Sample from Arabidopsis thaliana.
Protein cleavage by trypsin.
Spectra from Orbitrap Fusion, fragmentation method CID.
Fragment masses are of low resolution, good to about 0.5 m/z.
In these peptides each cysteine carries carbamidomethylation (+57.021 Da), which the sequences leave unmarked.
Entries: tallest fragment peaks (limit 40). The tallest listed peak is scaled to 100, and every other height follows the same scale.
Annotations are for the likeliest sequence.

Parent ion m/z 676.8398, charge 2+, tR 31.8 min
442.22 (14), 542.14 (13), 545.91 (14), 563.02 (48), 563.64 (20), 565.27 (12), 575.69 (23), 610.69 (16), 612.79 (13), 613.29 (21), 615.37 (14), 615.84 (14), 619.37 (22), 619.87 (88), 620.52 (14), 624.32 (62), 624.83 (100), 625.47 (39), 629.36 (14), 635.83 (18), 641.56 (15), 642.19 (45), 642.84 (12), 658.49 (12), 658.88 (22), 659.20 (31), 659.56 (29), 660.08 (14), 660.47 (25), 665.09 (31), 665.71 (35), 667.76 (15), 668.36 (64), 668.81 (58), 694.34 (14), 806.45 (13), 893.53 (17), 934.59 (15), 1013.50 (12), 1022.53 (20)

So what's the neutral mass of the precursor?
Neutral mass: 1351.665 Da; formula: (m/z − 1.00728) × 2.

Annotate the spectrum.
565.27 (y5), 893.53 (y8 +AEQ), 1022.53 (y9 +E), 619.37 (y11^2 +SK), 442.22 (b4-H2O), 667.76 (p-H2O^2), 668.81 (p-NH3^2)

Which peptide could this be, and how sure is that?
* DSKEAEQFTVAK	99%

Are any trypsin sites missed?
Number missed: 1, directly after K3.